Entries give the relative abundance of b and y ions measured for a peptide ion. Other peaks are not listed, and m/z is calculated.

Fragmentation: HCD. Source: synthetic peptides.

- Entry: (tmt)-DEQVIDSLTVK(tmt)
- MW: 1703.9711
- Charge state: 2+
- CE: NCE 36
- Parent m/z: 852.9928
# 质荷比|相对强度|归属
345.197|9600|b1
376.276|10000|y1
474.240|1300|b2
475.344|2200|y2
576.392|1899|y3
602.298|1899|b3
701.367|2100|b4
776.508|3000|y5
814.451|1100|b5
891.535|1200|y6
929.478|2700|b6
1004.619|600|y7
1016.510|400|b7
1103.687|500|y8
1129.594|400|b8
1360.788|600|y10

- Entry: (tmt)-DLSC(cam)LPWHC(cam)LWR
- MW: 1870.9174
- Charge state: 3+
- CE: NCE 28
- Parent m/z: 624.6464
# 质荷比|相对强度|归属
175.119|1500|y1
361.198|700|y2
386.190|3501|y5 2+
474.282|800|y3
479.229|500|y6 2+
527.756|10000|y7 2+
545.313|1400|b3
584.298|600|y8 2+
619.813|2700|b8 2+
634.313|4099|y4
664.313|500|y9 2+
699.828|1200|b9 2+
705.344|6499|b4
756.370|1400|b10 2+
771.372|5000|y5
818.428|7002|b5
849.410|500|b11 2+
957.451|1500|y6
1054.504|5000|y7
1101.560|800|b7

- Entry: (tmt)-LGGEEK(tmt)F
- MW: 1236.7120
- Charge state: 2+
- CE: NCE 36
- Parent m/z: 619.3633
# 质荷比|相对强度|归属
166.086|900|y1
343.254|5298|b1
400.276|2000|b2
457.297|1400|b3
523.344|5298|y2
536.824|2200|b6 2+
586.340|3899|b4
652.387|3401|y3
715.382|4099|b5
781.429|900|y4
838.451|1899|y5
895.472|10000|y6

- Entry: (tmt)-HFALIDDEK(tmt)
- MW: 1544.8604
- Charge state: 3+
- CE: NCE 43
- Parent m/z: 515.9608
# 质荷比|相对强度|归属
184.118|700|b1 2+
257.652|5200|b2 2+
293.171|3799|b3 2+
349.713|200|b4 2+
367.229|10000|b1
376.276|3601|y1
505.318|2400|y2
514.298|3799|b2
585.335|5898|b3
620.345|1400|y3
698.419|1500|b4
735.372|2200|y4
848.456|400|y5